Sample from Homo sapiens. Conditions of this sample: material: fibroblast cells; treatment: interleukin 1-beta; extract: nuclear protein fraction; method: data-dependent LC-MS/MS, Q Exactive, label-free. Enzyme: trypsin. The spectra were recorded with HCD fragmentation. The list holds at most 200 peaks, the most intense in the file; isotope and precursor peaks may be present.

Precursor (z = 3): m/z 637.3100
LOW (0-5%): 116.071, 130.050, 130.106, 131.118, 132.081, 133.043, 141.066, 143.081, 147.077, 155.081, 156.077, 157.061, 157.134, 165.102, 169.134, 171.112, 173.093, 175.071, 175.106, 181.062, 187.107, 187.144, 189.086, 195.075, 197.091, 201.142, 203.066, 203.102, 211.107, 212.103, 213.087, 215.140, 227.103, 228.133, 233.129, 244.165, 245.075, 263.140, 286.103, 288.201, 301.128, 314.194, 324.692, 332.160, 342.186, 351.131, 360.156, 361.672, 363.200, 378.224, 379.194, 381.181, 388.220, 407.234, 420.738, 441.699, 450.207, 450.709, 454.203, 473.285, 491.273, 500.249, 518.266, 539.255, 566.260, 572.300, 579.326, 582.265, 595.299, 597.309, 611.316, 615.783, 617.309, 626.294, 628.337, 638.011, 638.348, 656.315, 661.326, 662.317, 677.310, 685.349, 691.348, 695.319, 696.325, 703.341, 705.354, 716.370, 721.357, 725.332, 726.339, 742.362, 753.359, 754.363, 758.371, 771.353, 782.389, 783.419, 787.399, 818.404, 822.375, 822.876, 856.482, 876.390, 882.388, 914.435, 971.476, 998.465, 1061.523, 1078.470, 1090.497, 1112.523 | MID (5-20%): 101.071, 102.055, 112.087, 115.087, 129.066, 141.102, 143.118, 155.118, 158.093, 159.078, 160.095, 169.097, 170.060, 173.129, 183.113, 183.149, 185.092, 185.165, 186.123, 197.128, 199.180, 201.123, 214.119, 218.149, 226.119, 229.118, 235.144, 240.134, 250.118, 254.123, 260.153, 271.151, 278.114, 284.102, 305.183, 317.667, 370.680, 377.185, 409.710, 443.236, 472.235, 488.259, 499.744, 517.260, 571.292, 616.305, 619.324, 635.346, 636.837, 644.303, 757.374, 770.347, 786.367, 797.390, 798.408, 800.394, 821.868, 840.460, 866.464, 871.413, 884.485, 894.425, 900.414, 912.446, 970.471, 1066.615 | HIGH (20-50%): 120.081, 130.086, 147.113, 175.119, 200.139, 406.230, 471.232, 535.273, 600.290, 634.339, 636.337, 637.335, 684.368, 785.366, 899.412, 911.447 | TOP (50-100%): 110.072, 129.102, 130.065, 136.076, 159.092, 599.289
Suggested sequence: NRAEQWNVNYVETSAK with an M+1 precursor
Probability: 90%
Close rivals: none
PTMs: none
Calculated mass: 1907.9126 Da
Matched intensity: 48%
Protein: Ras-related protein Ral-A (RALA, P11233)
Residues: 144-159
Order not fixed by the main ion series: N1-R2
Interpreted peaks:
101.071  imm. Q
102.055  imm. E
112.087  imm. R-NH3
129.102  y1-H2O
130.086  y1-NH3
136.076  imm. Y
147.113  y1
159.092  imm. W
160.095  imm. W iso1
200.139  y2-H2O
201.123  y2-NH3
201.142  y2-H2O iso1
218.149  y2
254.123  b2-NH3
271.151  b2
305.183  y3
314.194  a3
342.186  b3
377.185  internal VNY
388.220  y4-H2O
406.230  y4
407.234  y4 iso1
441.699  b7-NH3^2
443.236  a4
450.207  b7^2
450.709  b7^2 iso1
454.203  b4-NH3
471.232  b4
472.235  b4 iso1
499.744  b8^2
500.249  b8^2 iso1
517.260  y5-H2O
518.266  y5-H2O iso1
535.273  y5
571.292  a5
572.300  a5 iso1
582.265  b5-NH3
599.289  b5
600.290  b5 iso1
634.339  y6
635.346  y6 iso1
757.374  a6
758.371  a6 iso1
785.366  b6
786.367  b6 iso1
871.413  a7
882.388  b7-NH3
894.425  y8-NH3
899.412  b7
900.414  b7 iso1
911.447  y8
912.446  y8 iso1
1112.523  b9